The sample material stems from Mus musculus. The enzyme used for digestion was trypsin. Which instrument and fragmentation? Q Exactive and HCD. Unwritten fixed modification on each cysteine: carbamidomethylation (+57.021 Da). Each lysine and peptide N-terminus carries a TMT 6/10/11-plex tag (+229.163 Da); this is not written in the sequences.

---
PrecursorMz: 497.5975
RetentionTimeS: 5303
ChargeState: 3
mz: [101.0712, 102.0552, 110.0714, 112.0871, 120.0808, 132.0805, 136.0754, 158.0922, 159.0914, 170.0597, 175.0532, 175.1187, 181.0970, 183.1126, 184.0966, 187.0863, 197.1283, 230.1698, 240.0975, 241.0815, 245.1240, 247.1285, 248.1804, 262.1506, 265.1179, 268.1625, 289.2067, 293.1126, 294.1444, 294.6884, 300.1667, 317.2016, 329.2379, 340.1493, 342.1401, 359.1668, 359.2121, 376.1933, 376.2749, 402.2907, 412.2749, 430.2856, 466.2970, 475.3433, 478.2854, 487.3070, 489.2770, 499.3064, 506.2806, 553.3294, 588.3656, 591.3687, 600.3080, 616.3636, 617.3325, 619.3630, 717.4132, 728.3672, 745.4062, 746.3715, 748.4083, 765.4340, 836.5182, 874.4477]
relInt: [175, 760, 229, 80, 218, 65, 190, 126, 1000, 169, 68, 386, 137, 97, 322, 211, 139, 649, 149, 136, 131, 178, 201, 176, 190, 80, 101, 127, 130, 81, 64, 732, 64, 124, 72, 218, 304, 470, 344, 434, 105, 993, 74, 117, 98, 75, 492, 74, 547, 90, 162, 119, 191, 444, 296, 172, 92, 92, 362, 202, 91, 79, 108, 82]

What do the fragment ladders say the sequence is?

The precursor has m/z 497.5975 and charge 3+, which gives a neutral mass of 1489.771 Da.

The y-ion series, read from the C-terminus, with a start of 19.018 (water plus a proton):
y1 175.1187: +156.1009 = R
y2 262.1506: +87.0319 = S
y3 376.1933: +114.0427 = N
y4 489.2770: +113.0837 = L/I
y5 617.3325: +128.0555 = Q
y6 746.3715: +129.0390 = E
Last y ion to MH+: 744.41 = a stretch of undetermined residues

b ions, from the N-terminus, starting at a proton (1.007):
b1 317.2016: +316.1943 = S with the terminal +229.16
b2 430.2856: +113.0840 = L/I
b3 616.3636: +186.0780 = W
b4 745.4062: +129.0426 = E
b5 874.4477: +129.0415 = E

We match the spectrum to SIWEEQINSR, calculated mass 1489.773 Da. Note that the steps do not separate L from I.

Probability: 99%
Labelled peaks:
m/z 101.0712: immonium Q
m/z 102.0552: immonium E
m/z 112.0871: immonium R-17
m/z 158.0922: y1-17
m/z 159.0914: immonium W
m/z 175.1187: y1
m/z 230.1698: whole tag
m/z 245.1240: y2-17
m/z 262.1506: y2
m/z 289.2067: a1
m/z 300.1667: y5-18(2+)
m/z 317.2016: b1
m/z 359.1668: y3-17
m/z 376.1933: y3
m/z 402.2907: a2
m/z 412.2749: b2-18
m/z 430.2856: b2
m/z 489.2770: y4
m/z 588.3656: a3
m/z 600.3080: y5-17
m/z 616.3636: b3
m/z 617.3325: y5
m/z 717.4132: a4
m/z 728.3672: y6-18
m/z 745.4062: b4
m/z 746.3715: y6
m/z 874.4477: b5